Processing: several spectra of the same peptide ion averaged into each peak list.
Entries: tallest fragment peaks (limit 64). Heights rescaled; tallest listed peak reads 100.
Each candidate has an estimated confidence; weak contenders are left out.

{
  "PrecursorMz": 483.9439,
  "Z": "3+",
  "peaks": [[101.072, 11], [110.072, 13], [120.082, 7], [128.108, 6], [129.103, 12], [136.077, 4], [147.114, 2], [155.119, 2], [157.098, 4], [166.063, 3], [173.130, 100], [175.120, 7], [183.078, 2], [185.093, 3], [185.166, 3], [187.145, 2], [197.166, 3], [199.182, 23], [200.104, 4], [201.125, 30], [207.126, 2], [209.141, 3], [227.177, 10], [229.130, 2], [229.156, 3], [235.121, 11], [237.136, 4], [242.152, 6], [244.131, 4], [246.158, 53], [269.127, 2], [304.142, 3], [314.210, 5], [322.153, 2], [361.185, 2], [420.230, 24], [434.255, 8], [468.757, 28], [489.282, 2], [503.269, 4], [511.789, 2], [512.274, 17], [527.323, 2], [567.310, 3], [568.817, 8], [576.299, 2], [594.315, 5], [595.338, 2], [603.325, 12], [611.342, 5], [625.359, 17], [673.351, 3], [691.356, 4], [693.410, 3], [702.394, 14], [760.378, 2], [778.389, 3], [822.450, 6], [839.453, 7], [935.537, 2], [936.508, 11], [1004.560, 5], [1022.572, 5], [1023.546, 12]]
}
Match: TVLISPHVNKDAR - 99%
Chemical formula: C63H108N20O19
Calculated monoisotopic mass: 1448.8100 Da
Intensity explained: 77%
Bonds covered: 11 of 12
From protein: Small ribosomal subunit protein uS10 (rpsJ, P0A7R5)
Position in protein: 50-62
Species: Escherichia coli
Residues the ladder does not order: T1-V2
Identified fragments: 110.07 immonium H, 157.10 internal SP-CO, 173.13 a2+, 175.12 y1+, 185.09 internal SP, 199.18 internal LI-CO, 201.13 b2+, 207.13 internal PH-CO, 209.14 internal HV-CO, 227.18 internal LI, 229.13 y2-NH3+, 235.12 internal PH, 237.14 internal HV, 244.13 internal KD, 246.16 y2+, 304.14 internal SPH-H2O, 314.21 b3+, 322.15 internal SPH, 361.19 y3+, 420.23 y7++, 468.76 y8++, 489.28 y4+, 503.27 y9-H2O++, 512.27 y9++, 568.82 y10++, 603.33 y5+, 625.36 y11++, 691.36 internal PHVNKD, 702.39 y6+, 839.45 y7+, 936.51 y8+, 1023.55 y9+

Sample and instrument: The material is from Escherichia coli. Method used for fragmentation: HCD.